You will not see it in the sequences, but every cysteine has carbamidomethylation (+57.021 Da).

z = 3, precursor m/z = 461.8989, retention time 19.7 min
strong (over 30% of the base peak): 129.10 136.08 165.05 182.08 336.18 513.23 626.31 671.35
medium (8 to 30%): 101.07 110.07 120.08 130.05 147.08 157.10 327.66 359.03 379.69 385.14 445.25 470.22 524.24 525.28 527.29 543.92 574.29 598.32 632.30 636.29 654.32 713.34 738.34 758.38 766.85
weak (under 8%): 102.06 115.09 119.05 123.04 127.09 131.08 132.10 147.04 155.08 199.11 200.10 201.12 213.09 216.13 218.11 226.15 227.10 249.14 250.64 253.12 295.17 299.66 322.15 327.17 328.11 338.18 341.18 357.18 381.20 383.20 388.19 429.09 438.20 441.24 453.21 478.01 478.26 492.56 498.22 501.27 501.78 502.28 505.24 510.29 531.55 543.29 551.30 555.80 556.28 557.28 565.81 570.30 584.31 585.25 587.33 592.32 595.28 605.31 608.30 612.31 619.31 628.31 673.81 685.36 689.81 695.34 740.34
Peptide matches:
1) KPDDGISPERAAQ (99%)
Precursor mass error: -3.0 ppm
Share of listed intensity explained: 48%
Backbone bonds with an ion: 9 of 12
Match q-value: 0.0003
Organism: Homo sapiens
Neutral mass: 1382.675 Da
Residues the ladder does not order: K1-P2, D4-G5, R10-A11
Fragment annotation:
  671.35 y6
  336.18 y6²⁺
  626.31 b6
  513.23 b5
  758.38 y7
  147.08 y1
  574.29 y5
  130.05 y1-NH3
  525.28 internal PERAA
  713.34 b7
  445.25 y4
  327.66 y6-NH3²⁺
  470.22 b9²⁺
  385.14 internal PDDG
  379.69 y7²⁺
  654.32 y6-NH3
  101.07 imm Q
  598.32 a6
  357.18 b7²⁺
  498.22 internal PDDGI
  695.34 b7-H2O
  200.10 y2-H2O
  102.06 imm E
  328.11 internal PDD
  226.15 b2
  327.17 y6-H2O²⁺
  218.11 y2
  619.31 b12²⁺
  556.28 y5-H2O
  199.11 internal PE-CO
  608.30 b6-H2O
  383.20 internal PER
  585.25 internal PDDGIS
  341.18 b3
  201.12 internal IS
  213.09 internal PD
  438.20 b4-H2O
  227.10 internal PE

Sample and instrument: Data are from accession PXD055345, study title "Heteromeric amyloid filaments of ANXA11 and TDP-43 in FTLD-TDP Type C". The sample comes from Homo sapiens. Sample conditions: material: prefrontal cortex, sarkosyl-insoluble filament extract; clinical group: FTLD-TDP type C; extract: sarkosyl-insoluble, chymotrypsin digest; fraction: 1. The digesting enzyme was chymotrypsin. Instrument = Q Exactive Plus; fragmentation = HCD.